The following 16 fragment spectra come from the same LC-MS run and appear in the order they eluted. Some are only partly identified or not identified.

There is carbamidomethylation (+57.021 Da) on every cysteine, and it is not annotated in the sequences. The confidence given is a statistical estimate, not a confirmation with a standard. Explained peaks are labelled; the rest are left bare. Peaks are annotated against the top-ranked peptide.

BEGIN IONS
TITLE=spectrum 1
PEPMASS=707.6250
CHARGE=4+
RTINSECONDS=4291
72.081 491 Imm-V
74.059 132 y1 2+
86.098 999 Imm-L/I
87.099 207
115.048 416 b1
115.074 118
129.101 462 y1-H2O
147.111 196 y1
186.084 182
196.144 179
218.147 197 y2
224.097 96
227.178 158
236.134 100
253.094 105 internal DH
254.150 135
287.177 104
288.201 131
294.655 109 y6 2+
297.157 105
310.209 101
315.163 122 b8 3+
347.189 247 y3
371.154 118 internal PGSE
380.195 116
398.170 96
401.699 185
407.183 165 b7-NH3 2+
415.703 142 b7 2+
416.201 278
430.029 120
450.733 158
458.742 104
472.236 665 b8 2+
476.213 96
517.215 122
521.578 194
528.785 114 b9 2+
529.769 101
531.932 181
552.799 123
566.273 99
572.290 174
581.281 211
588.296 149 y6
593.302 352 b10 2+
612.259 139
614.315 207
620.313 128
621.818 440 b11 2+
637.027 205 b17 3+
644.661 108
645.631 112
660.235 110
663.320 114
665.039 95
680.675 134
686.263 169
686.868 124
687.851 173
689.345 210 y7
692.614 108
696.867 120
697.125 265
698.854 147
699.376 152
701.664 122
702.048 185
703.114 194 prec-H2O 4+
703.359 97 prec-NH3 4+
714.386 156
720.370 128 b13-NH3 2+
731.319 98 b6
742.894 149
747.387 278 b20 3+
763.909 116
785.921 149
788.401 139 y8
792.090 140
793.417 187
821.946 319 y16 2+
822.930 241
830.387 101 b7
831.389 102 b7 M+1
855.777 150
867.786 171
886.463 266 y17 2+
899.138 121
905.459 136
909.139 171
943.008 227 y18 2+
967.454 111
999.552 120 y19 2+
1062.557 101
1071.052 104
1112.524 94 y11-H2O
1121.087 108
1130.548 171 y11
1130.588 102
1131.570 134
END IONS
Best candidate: (carb)-ALNDHHVLLEGTLLKPNMVTPGSEAK (0.80)

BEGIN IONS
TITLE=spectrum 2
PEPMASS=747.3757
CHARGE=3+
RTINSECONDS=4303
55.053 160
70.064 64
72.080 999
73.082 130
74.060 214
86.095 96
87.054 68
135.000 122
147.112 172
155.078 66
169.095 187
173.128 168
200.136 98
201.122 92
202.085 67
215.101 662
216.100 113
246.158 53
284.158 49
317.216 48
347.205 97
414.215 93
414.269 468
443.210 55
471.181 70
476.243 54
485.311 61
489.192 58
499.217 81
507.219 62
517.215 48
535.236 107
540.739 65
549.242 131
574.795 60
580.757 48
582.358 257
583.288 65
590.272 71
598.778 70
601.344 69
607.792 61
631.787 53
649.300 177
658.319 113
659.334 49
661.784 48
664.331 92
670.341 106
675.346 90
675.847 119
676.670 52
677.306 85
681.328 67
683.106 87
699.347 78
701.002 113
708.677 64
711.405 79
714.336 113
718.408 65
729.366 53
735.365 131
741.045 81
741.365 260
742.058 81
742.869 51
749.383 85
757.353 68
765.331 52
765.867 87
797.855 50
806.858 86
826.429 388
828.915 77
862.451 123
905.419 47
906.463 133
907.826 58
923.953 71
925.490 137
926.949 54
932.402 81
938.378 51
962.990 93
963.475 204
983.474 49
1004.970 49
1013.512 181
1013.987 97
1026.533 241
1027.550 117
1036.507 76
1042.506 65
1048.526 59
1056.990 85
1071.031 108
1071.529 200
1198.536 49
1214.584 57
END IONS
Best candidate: not identified

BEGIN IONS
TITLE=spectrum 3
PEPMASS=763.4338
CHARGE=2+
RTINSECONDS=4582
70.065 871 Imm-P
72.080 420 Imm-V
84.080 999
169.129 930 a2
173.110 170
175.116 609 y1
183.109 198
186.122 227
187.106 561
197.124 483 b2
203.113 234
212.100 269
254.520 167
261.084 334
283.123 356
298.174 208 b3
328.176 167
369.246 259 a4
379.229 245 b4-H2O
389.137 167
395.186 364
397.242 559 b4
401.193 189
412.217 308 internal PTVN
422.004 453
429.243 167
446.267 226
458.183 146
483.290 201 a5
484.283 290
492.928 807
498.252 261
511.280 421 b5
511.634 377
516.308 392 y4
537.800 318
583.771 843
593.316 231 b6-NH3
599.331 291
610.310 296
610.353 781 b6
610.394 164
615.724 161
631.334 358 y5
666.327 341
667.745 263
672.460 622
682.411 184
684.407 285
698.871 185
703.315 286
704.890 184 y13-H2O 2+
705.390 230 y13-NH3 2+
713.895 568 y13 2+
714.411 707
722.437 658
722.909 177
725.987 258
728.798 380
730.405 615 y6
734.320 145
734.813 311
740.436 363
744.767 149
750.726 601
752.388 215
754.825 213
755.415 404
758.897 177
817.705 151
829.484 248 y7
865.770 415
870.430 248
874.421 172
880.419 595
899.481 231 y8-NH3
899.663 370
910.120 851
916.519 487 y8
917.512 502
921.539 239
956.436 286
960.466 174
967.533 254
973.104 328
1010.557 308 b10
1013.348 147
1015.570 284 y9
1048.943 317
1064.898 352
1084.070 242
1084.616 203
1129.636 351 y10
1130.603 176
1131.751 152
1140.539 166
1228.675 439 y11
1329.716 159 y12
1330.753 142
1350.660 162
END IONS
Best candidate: VPTVNVSVVDLT(fo)VR (0.85)
Formula: C67H116N18O22
Precursor error: +1.2 ppm
Share of listed intensity explained: 33%
Order not shown by the fragments: L11-V13

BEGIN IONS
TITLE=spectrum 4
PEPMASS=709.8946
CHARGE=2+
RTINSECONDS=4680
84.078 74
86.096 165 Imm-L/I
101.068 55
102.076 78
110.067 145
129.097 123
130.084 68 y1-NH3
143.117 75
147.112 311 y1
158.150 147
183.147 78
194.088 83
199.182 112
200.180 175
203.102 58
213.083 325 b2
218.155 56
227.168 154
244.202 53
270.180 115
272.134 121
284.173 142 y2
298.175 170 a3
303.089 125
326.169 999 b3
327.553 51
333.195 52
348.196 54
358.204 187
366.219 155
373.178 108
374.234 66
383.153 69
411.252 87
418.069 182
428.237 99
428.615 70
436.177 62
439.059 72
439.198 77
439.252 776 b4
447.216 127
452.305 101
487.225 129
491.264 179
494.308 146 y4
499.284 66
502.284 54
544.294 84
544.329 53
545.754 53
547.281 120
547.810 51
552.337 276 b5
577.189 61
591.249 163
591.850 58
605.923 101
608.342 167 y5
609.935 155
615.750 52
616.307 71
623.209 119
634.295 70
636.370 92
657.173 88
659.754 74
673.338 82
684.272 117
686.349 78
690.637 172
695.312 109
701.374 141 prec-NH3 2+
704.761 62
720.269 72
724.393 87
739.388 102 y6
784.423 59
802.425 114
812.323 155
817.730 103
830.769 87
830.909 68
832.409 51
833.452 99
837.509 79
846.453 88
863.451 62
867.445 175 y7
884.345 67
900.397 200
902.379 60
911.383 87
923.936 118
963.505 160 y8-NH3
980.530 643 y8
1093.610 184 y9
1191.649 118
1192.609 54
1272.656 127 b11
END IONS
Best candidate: (fo)-SPLLLQMNPIHK (0.85)
Formula: C64H107N17O17S
Precursor error: -0.4 ppm
Share of listed intensity explained: 39%
Order not shown by the fragments: S1-P2, P9-I10

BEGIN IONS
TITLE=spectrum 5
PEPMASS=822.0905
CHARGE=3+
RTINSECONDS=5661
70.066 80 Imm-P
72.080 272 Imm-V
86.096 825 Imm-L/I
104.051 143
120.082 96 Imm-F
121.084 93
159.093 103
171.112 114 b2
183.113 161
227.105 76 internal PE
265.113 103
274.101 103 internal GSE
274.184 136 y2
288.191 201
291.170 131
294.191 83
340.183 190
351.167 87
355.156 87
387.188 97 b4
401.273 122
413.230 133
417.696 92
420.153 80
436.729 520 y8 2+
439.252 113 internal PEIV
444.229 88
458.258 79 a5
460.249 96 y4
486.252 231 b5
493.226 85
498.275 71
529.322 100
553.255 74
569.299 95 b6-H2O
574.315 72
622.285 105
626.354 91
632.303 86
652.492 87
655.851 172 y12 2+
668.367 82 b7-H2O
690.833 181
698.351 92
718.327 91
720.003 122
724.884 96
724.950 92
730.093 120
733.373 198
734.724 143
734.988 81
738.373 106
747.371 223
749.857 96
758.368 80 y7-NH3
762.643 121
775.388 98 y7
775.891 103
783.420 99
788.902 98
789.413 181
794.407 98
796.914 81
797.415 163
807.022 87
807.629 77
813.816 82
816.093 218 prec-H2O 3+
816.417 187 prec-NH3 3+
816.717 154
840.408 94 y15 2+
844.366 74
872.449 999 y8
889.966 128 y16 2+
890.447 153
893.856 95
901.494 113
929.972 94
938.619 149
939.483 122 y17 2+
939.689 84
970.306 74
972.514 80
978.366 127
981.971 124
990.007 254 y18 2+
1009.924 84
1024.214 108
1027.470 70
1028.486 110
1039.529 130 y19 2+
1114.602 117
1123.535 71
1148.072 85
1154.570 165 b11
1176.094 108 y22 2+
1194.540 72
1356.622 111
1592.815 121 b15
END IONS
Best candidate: LGSEVTVVEFAPEIVPSLDGEVR and a sodium ion in place of a proton (+21.982 Da), position not fixed by the fragments (0.90)

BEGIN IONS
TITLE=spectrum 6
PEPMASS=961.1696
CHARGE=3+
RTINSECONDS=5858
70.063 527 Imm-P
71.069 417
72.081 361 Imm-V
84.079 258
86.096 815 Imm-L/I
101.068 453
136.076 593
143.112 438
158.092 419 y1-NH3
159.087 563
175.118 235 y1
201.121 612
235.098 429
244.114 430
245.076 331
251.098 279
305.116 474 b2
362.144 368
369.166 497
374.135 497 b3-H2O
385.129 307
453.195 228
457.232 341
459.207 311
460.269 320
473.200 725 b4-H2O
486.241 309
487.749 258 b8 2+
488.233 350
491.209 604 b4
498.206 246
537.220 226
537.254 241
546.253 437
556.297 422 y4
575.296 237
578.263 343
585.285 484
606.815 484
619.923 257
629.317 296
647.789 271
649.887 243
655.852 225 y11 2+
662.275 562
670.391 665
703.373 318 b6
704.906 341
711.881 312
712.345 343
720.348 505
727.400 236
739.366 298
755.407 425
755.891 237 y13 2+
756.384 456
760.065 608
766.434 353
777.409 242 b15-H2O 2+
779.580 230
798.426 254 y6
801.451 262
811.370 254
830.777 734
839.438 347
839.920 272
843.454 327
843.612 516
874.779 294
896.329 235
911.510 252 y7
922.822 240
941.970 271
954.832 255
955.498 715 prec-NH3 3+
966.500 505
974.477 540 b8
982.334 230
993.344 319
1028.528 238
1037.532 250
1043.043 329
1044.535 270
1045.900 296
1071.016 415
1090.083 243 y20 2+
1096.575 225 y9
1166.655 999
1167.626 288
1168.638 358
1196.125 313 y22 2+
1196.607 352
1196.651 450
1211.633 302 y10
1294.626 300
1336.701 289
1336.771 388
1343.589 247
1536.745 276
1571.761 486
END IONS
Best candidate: (fo)-EFSVLVDRPVGGSSIVDGQIELMLHR (0.40)

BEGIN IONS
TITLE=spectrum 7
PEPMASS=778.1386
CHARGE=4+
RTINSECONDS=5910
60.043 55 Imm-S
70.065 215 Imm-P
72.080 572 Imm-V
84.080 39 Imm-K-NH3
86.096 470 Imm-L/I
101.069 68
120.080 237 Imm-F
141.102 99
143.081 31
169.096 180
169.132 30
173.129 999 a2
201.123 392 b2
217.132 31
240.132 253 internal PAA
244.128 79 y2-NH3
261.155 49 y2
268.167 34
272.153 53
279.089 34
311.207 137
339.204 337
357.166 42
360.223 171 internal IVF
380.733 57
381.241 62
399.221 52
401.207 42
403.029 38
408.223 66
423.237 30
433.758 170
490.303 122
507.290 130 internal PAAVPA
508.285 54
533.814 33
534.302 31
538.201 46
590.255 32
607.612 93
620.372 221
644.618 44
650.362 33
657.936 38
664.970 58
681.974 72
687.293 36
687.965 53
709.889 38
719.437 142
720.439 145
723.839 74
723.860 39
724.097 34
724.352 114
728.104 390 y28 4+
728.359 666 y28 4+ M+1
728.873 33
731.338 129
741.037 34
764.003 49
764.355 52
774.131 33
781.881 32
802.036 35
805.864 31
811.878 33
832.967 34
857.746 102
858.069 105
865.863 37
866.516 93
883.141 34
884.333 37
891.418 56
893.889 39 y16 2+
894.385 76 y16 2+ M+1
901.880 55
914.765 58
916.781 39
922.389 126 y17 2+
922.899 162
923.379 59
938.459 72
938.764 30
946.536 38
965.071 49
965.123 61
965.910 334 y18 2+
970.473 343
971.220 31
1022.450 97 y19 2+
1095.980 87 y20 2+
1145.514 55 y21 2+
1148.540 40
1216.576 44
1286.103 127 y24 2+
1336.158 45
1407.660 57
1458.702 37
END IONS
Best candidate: TVPAAVPAIVFLSGGQSEEEATLNLNAMNK with a potassium ion in place of a proton (+37.956 Da) (unlocalised) (0.40)

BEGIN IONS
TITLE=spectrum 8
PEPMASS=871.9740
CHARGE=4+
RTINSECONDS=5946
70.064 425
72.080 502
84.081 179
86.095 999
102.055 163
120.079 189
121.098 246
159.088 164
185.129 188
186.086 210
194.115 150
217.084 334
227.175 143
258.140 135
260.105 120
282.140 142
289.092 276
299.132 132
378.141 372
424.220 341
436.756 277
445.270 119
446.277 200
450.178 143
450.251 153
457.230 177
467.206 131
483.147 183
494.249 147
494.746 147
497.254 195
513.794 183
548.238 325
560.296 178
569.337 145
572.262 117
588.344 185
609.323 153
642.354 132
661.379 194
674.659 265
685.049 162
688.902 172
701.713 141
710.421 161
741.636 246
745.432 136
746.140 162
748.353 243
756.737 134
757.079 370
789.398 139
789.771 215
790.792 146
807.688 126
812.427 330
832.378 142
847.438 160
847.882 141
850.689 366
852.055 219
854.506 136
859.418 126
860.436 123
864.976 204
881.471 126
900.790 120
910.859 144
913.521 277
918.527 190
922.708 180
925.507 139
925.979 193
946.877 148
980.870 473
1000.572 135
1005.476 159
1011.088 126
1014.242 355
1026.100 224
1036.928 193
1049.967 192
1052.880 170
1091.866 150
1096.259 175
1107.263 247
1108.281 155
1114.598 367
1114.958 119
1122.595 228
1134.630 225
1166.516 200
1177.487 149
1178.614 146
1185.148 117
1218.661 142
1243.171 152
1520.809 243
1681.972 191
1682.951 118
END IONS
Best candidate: none found

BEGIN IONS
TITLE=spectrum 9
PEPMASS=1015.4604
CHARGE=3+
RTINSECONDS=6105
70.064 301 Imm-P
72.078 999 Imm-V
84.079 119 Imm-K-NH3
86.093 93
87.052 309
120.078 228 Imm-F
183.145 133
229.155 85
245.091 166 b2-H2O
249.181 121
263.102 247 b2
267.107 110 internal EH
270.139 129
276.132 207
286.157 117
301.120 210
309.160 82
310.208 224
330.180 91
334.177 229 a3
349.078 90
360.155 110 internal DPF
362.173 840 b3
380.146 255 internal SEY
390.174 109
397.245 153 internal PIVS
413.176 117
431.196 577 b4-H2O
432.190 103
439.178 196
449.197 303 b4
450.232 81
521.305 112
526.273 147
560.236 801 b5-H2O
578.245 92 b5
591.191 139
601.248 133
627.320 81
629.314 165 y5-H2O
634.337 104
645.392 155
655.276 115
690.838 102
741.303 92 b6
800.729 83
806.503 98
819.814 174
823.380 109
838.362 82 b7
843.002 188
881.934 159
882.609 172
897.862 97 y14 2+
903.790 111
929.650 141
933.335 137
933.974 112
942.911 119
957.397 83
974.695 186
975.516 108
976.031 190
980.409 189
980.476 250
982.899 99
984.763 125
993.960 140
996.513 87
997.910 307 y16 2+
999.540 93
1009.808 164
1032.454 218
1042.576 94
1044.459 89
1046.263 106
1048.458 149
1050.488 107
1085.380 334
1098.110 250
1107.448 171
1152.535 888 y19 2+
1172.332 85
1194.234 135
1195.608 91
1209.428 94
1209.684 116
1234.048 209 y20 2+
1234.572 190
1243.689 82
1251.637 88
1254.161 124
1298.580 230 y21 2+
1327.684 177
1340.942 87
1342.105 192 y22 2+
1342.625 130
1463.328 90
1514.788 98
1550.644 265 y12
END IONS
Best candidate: (fo)-SFVSEYPIVSIEDPFDQDDWEHYAK (0.40)

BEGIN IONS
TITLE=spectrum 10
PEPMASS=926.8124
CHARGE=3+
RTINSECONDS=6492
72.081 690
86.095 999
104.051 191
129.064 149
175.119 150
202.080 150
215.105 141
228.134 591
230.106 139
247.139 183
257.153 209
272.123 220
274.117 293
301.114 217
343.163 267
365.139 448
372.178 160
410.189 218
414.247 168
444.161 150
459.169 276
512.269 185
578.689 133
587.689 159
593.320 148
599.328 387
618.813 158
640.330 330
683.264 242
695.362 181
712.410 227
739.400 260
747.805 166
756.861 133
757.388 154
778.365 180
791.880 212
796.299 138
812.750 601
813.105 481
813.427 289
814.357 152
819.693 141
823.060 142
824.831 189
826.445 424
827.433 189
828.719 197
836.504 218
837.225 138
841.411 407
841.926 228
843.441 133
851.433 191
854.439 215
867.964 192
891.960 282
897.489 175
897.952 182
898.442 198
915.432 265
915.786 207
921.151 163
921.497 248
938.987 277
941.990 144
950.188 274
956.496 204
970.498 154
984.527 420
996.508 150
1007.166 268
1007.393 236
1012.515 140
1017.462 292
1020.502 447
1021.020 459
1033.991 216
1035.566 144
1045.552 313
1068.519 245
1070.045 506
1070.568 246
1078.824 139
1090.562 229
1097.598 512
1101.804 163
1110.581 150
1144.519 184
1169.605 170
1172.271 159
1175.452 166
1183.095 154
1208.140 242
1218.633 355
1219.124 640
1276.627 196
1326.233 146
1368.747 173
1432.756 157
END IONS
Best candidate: not identified

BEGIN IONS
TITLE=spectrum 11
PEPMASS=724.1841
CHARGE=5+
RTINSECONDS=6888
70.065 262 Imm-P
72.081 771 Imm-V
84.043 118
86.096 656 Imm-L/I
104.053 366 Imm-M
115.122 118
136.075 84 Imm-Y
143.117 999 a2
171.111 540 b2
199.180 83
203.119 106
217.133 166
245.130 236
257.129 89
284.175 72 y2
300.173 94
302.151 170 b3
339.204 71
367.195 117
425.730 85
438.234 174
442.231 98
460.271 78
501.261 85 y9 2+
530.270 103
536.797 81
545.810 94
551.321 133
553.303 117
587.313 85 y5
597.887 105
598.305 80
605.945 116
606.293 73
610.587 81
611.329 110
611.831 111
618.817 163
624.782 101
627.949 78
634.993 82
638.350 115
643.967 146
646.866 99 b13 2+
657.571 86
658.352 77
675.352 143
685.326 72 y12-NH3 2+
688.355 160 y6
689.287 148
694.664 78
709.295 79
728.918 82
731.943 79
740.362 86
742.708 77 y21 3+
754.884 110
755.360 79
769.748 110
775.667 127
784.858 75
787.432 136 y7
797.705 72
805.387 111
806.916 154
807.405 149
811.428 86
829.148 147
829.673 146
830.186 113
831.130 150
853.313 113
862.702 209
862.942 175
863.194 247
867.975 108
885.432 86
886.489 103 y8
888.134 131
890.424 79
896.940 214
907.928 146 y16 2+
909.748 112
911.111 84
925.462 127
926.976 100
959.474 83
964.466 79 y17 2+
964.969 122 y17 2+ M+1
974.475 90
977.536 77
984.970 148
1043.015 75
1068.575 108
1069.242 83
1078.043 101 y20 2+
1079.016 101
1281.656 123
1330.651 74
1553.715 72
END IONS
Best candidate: AVMLADIAHISGLVAAGVIPSPFEYADVVTTTTHK + a sodium ion in place of a proton (+21.982 Da) (site open) (0.40)

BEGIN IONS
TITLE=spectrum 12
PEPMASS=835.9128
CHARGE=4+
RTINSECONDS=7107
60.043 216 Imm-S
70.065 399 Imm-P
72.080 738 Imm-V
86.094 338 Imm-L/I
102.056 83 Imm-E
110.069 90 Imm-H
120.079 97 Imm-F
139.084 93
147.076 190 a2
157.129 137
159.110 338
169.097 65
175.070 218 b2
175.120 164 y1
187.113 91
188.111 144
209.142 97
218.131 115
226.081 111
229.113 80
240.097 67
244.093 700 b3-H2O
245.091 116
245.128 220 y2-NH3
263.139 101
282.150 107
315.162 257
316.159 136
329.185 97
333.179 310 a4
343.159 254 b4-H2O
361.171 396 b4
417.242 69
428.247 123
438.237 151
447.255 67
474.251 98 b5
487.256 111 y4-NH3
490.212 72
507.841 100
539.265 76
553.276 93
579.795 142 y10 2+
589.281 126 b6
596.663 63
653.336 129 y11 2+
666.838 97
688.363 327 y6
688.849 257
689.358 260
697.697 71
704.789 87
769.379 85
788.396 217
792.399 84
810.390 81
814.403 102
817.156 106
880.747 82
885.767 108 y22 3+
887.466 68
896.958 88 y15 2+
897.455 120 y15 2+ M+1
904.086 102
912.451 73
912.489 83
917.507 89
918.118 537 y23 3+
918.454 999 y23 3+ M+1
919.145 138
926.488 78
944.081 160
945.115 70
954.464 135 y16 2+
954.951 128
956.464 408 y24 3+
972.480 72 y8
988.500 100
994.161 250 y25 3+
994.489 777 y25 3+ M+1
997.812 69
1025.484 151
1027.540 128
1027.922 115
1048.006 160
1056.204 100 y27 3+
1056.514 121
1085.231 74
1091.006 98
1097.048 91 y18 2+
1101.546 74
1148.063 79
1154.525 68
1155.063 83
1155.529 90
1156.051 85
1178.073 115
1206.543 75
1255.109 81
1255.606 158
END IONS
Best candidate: SSSVLDPFSLDVWDPFKDFSVHFPSELSR (0.40)

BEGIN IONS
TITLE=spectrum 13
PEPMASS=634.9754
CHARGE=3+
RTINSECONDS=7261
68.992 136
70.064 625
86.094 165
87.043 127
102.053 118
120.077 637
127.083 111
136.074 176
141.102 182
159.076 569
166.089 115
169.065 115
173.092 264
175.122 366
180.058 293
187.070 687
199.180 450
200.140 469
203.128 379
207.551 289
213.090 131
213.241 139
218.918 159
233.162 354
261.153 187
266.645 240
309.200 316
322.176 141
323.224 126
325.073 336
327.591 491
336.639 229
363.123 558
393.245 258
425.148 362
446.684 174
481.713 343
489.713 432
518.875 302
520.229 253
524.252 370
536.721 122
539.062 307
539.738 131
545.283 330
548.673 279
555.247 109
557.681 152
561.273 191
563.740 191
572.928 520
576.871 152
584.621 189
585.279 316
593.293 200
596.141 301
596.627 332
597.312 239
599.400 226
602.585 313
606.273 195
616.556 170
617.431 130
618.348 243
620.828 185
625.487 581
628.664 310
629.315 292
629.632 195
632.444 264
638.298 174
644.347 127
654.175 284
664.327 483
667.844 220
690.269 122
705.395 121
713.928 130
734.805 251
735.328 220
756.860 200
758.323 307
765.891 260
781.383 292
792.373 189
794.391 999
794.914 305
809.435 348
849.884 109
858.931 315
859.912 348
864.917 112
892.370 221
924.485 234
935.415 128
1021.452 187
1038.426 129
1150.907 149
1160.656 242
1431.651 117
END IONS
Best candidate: none found

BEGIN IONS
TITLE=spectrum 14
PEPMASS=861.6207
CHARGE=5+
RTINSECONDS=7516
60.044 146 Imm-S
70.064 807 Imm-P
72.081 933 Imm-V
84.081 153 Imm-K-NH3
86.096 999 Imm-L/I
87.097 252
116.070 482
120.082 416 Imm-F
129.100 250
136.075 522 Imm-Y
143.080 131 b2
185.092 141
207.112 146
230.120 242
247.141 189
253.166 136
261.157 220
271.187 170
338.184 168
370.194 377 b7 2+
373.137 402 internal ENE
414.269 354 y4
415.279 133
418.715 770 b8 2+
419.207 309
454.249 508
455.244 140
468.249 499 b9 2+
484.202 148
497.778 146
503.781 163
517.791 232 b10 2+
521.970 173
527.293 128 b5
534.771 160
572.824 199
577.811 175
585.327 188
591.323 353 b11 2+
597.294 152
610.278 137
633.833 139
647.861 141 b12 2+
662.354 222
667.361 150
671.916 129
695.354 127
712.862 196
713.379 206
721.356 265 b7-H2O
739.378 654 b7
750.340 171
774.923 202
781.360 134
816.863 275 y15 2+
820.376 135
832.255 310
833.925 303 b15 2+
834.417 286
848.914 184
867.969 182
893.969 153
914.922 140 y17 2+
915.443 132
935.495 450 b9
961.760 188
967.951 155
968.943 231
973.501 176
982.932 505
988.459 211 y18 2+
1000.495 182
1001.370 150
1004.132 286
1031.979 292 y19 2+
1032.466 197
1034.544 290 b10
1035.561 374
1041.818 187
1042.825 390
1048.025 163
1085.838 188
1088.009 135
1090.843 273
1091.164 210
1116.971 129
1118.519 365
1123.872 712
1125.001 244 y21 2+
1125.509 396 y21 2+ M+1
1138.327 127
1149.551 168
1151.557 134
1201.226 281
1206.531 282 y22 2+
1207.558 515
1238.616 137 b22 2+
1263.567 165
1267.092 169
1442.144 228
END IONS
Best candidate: AAIRDPDPVVFLENELLYGESFPVSAEALDSSFCLPIGK + a calcium ion in place of two protons (+37.947 Da) (site open) (0.40)

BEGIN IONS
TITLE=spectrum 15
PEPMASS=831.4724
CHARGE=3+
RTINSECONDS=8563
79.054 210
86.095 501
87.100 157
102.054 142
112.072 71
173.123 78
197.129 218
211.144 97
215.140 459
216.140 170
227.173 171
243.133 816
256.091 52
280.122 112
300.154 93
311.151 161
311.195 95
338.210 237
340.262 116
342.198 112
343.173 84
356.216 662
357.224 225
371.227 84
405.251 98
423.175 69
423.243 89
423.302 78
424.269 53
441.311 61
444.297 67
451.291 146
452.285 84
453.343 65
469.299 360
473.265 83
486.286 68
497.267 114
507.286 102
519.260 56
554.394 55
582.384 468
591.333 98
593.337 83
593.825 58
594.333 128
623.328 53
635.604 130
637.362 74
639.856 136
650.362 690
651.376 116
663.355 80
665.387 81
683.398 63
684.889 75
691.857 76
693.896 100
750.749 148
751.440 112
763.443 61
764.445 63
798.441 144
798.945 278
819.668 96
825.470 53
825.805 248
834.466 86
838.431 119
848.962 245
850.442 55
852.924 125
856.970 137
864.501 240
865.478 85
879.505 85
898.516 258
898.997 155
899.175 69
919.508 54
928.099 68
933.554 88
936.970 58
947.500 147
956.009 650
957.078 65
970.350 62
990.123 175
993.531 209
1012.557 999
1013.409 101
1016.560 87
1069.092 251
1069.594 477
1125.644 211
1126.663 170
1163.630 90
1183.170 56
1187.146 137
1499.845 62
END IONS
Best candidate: unassigned

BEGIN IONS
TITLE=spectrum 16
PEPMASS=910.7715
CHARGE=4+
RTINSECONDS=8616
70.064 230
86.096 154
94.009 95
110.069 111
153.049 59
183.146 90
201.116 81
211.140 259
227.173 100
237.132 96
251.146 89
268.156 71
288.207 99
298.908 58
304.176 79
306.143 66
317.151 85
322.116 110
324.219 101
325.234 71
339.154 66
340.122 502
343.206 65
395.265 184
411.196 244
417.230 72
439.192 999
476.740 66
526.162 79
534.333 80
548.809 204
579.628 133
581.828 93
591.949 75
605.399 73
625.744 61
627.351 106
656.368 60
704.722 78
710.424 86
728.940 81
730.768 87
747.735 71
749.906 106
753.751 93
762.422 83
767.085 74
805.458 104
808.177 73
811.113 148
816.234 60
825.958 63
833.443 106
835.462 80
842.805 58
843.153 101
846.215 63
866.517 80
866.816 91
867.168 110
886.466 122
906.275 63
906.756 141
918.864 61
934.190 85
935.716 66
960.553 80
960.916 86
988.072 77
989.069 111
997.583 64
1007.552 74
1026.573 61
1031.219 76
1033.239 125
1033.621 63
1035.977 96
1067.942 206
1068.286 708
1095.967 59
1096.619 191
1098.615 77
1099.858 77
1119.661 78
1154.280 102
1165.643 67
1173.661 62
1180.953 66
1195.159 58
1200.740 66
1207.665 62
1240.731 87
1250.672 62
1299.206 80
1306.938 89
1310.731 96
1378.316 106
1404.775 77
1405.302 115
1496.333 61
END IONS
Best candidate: unidentified

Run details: Taxonomy: Morus alba. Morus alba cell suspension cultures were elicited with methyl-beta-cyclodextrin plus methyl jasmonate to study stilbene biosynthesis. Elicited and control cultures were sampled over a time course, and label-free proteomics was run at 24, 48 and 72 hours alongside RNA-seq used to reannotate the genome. Conditions of this sample: material: suspension culture cells; extract: total protein, phenol extraction, tryptic digest; time: 72 h. The sample was digested using trypsin. Run on 6550 iFunnel Q-TOF LC/MS, fragmented with CID.